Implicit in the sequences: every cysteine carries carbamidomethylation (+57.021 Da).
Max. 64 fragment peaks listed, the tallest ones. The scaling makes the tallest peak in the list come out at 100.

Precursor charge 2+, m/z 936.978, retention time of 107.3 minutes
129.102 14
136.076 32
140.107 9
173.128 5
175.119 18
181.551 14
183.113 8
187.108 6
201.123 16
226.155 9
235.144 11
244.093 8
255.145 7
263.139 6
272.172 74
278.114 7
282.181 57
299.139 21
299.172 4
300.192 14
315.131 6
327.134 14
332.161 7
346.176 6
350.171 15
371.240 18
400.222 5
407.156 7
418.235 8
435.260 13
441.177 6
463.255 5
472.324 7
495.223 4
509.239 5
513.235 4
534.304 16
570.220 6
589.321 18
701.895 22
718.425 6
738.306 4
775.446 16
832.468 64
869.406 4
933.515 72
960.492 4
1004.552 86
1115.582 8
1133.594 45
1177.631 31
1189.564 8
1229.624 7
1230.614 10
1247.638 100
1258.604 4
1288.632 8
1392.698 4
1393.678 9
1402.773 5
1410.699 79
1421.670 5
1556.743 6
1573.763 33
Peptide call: ISVYYNEATGGK[Propionyl]YVPR
Match confidence: probable
Theoretical neutral mass: 1871.9418 Da
Share of listed intensity explained: 84%
Bonds covered: 14 of 15
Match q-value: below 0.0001
Species: Homo sapiens
Precursor neutral mass: 1871.941 Da
Ion assignments: 136.076: immonium Y, 173.128: a2, 175.119: y1, 183.113: b2-H2O, 187.108: int SV, 201.123: b2, 235.144: int VY-CO, 244.093: int NE, 255.145: y2-NH3, 263.139: int VY, 272.172: y2, 278.114: int YN, 282.181: b3-H2O, 299.139: int YY-CO, 299.172: int GGK[Propionyl], 300.192: b3, 315.131: int NEA, 327.134: int YY, 332.161: int SVY-H2O, 350.171: int SVY, 371.240: y3, 400.222: int TGGK[Propionyl], 407.156: int YNE, 435.260: a4, 441.177: int YYN, 463.255: b4, 513.235: int SVYY, 534.304: y4, 570.220: int YYNE, 718.425: y5, 775.446: y6, 832.468: y7, 869.406: b7, 933.515: y8, 1004.552: y9, 1115.582: y10-H2O, 1133.594: y10, 1229.624: y11-H2O, 1230.614: y11-NH3, 1247.638: y11, 1392.698: y12-H2O, 1393.678: y12-NH3, 1410.699: y12, 1556.743: y13-NH3, 1573.763: y13

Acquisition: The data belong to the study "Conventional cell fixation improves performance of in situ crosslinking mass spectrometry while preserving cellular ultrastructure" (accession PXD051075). Organisms in this study: Escherichia coli and Homo sapiens. Recorded for this sample: strain: A549; material: cells; treatment: no fixation; dose: 1 mM labeling reagent; time: 30 min labeling; medium: Ham's F-12K with 10% FBS. The enzyme used for digestion was trypsin. These are HCD spectra acquired on Orbitrap Eclipse.